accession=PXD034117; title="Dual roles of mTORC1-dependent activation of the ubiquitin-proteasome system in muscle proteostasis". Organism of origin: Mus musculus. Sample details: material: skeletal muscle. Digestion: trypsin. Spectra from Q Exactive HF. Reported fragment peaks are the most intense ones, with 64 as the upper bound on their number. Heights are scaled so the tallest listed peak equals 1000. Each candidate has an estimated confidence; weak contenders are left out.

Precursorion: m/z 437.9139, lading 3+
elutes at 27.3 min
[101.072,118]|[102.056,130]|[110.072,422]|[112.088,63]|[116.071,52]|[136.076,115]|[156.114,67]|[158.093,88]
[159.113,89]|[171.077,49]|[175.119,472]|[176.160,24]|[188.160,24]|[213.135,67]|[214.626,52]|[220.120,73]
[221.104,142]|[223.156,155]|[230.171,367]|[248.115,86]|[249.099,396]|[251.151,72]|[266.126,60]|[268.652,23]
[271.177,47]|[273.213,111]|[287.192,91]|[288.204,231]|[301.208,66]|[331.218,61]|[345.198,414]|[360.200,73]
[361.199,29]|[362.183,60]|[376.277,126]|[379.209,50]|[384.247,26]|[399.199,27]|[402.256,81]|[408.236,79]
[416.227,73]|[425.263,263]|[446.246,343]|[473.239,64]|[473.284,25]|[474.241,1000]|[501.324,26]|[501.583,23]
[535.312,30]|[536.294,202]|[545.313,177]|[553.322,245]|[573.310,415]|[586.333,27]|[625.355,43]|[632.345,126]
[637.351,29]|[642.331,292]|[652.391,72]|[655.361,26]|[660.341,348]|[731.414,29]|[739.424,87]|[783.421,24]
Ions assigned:
101.072: immonium Q
102.056: immonium E
110.072: immonium H
112.088: immonium R-NH3
158.093: y1-NH3
175.119: y1
213.135: y3^2
223.156: HI-CO internal
230.171: intact tag
251.151: HI internal
266.126: QH internal
268.652: y4-NH3^2
271.177: y2-NH3
288.204: y2
345.198: b1
379.209: QHI internal
408.236: y3-NH3
425.263: y3
446.246: a2
474.241: b2
535.312: y4-H2O
536.294: y4-NH3
545.313: a3
553.322: y4
573.310: b3
632.345: a4
642.331: b4-H2O
652.391: y5
660.341: b4
739.424: y6
Potential peptides:
1. [+229.1629]-DEVSVQHIR, confident, 99%
Modified residues: a TMT 6/10/11-plex tag on the N-terminus; Calculated monoisotopic mass: 1310.7146 Da; Bonds covered: 8 of 8; Protein match: Tetratricopeptide repeat protein 19, mitochondrial (Ttc19, Q8CC21); Position in protein: 343-351; Protein's organism: Mus musculus; Stretches of unproven order: none